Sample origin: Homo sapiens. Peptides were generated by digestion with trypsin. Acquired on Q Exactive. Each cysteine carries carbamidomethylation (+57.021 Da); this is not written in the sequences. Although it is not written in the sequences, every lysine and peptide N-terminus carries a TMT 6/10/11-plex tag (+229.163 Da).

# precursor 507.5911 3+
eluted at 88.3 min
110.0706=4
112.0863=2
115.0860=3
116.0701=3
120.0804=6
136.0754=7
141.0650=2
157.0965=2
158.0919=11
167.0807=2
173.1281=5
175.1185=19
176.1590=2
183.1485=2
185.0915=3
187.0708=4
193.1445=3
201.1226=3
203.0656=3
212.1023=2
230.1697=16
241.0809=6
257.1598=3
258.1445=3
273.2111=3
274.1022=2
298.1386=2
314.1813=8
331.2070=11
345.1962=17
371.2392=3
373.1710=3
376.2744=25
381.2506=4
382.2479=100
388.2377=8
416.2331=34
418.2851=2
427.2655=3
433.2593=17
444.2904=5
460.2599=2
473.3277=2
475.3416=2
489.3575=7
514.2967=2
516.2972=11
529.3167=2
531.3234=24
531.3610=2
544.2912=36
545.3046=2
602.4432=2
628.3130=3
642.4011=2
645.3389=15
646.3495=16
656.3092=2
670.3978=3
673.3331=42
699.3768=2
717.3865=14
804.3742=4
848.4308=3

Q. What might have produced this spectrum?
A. DAQEMADSLGVR (99%)

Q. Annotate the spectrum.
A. Imm-R-17 (112.0863) | int GV (157.0965) | y(1)-17 (158.0919) | int SL-28 (173.1281) | y(1) (175.1185) | int AD (187.0708) | int SL (201.1226) | int DS (203.0656) | tag ion (230.1697) | y(2)-17 (257.1598) | int SLG (258.1445) | int ADS (274.1022) | y(3)-17 (314.1813) | y(3) (331.2070) | b(1) (345.1962) | int DSLG (373.1710) | a(2) (388.2377) | b(2) (416.2331) | y(4)-17 (427.2655) | y(4) (444.2904) | y(5)-17 (514.2967) | a(3) (516.2972) | y(5) (531.3234) | b(3) (544.2912) | a(4) (645.3389) | y(6) (646.3495) | b(4)-17 (656.3092) | b(4) (673.3331) | y(7)-18 (699.3768) | y(7) (717.3865) | b(5) (804.3742) | y(8) (848.4308)

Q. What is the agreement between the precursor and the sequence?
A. Theoretical m/z 507.5907; mass error +0.7 ppm.

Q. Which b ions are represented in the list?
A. b1, b2, b3, b4 and b5.

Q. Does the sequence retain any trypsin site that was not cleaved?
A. It has none.

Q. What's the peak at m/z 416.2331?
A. Peak m/z 416.2331 -> b(2): the first 2 residues (DA), charge 1+.